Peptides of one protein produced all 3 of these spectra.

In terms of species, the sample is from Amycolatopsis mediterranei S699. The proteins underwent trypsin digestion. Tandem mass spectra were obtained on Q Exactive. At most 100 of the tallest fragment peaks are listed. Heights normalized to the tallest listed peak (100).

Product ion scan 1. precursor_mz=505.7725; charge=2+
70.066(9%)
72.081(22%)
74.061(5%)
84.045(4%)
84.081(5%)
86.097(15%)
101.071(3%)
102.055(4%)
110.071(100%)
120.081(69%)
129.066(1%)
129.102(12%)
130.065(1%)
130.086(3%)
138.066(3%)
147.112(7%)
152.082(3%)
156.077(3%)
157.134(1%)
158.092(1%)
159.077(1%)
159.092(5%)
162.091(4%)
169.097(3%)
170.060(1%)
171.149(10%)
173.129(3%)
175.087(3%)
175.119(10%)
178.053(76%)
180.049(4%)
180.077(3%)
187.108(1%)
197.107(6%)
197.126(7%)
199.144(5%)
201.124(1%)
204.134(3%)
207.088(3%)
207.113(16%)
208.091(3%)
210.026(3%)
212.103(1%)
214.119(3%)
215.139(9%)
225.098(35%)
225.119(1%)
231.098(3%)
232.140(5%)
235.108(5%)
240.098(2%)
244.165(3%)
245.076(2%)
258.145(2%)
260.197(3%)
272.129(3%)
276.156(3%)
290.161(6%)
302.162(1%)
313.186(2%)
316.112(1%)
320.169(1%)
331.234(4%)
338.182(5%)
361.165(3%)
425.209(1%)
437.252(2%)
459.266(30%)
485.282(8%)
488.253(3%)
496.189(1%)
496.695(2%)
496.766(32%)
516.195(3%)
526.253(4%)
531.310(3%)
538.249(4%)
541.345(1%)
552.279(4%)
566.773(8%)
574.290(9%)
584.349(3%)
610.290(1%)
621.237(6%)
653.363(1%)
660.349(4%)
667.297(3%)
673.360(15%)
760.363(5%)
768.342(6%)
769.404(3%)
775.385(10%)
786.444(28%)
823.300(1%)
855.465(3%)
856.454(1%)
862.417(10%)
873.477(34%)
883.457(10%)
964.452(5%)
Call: HSLVDGLNR
How sure: 99%
Matched peaks: 72.081 (V immonium), 86.097 (L/I immonium), 110.071 (H immonium), 158.092 (y(1)-17), 173.129 (int SL-28), 175.119 (y(1)), 197.107 (a(2)), 201.124 (int SL), 207.088 (b(2)-18), 225.098 (b(2)), 320.169 (b(3)-18), 338.182 (b(3)), 437.252 (b(4)), 459.266 (y(4)), 496.766 (precursor-18^2), 552.279 (b(5)), 574.290 (y(5)), 673.360 (y(6)), 786.444 (y(7)), 855.465 (y(8)-18), 856.454 (y(8)-17), 873.477 (y(8))
Looks chimeric with: FSDEAEALK, 2+, precursor 505.25. Ions: 147.112 (y(1)), 235.108 (b(2)), 260.197 (y(2)), 331.234 (y(3)), 531.310 (y(5)), 775.385 (y(7)), 862.417 (y(8))

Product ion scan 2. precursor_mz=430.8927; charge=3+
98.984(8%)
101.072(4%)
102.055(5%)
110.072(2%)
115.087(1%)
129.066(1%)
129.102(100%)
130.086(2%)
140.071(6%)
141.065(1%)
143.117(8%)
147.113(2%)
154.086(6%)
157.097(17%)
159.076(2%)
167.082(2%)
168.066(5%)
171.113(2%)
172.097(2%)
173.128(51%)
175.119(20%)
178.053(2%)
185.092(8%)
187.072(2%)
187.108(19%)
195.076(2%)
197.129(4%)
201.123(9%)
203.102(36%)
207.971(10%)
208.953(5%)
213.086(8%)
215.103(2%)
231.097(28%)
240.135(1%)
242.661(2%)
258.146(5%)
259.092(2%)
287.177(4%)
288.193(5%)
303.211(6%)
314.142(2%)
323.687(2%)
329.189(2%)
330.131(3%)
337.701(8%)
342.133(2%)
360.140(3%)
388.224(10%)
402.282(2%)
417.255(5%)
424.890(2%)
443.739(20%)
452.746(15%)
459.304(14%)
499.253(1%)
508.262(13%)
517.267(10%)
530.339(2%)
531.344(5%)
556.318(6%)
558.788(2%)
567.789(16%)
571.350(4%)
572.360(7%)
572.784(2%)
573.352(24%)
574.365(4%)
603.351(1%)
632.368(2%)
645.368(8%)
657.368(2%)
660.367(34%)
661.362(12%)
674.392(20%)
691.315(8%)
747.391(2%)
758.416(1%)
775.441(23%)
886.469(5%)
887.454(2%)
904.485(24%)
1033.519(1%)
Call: GVTEETTNGVKR
How sure: 99%
Matched peaks: 102.055 (E immonium), 129.102 (a(2)), 157.097 (b(2)), 173.128 (int VT-28), 175.119 (y(1)), 185.092 (int TT-18), 201.123 (int VT), 203.102 (int TT), 213.086 (int TE-18), 231.097 (int TE), 240.135 (b(3)-18), 258.146 (b(3)), 259.092 (int EE), 287.177 (y(5)^2), 303.211 (y(2)), 329.189 (y(6)-17^2), 337.701 (y(6)^2), 342.133 (int TEE-18), 360.140 (int TEE), 388.224 (y(7)^2), 402.282 (y(3)), 424.890 (precursor-18^3), 443.739 (y(8)-18^2), 452.746 (y(8)^2), 459.304 (y(4)), 508.262 (y(9)-18^2), 517.267 (y(9)^2), 556.318 (y(5)-17), 567.789 (y(10)^2), 573.352 (y(5)), 657.368 (y(6)-17), 674.392 (y(6)), 758.416 (y(7)-17), 775.441 (y(7)), 886.469 (y(8)-18), 887.454 (y(8)-17), 904.485 (y(8)), 1033.519 (y(9))

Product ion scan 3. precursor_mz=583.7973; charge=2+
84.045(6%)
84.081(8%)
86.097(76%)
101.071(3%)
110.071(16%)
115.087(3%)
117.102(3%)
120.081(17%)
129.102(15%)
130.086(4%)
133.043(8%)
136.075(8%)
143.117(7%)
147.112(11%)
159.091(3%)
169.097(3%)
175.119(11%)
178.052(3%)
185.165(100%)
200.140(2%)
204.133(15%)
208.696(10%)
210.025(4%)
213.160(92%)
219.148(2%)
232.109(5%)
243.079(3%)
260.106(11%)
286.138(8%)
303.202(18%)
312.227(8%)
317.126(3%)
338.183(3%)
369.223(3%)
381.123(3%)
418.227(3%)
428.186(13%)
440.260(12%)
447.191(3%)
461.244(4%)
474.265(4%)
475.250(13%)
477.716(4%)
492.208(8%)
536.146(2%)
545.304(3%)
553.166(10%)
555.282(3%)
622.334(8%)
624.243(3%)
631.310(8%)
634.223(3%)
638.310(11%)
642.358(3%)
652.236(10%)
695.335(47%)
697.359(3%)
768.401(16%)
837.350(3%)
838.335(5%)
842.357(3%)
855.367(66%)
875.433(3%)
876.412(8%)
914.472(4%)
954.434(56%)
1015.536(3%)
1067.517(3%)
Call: VLVC[+57.0215]GYGDVGK
How sure: 99%
Matched peaks: 84.081 (K-17 immonium), 86.097 (L/I immonium), 129.102 (y(1)-18), 130.086 (y(1)-17), 133.043 (C(cam) immonium), 136.075 (Y immonium), 147.112 (y(1)), 185.165 (a(2)), 204.133 (y(2)), 213.160 (b(2)), 232.109 (int VC[+57.0215]-28), 260.106 (int VC[+57.0215]), 303.202 (y(3)), 312.227 (b(3)), 317.126 (int VC[+57.0215]G), 381.123 (int C[+57.0215]GY), 418.227 (y(4)), 428.186 (y(8)^2), 475.250 (y(5)), 477.716 (y(9)^2), 638.310 (y(6)), 695.335 (y(7)), 837.350 (y(8)-18), 838.335 (y(8)-17), 855.367 (y(8)), 954.434 (y(9)), 1067.517 (y(10))

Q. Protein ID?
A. Adenosylhomocysteinase (ahcY, A0A9R0UAE2).

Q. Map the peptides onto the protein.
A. GVTEETTNGVKR (205-216), HSLVDGLNR (250-258), VLVCGYGDVGK (269-279).

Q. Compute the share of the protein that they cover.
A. The coverage comes to 32 of 486 residues, or 7%.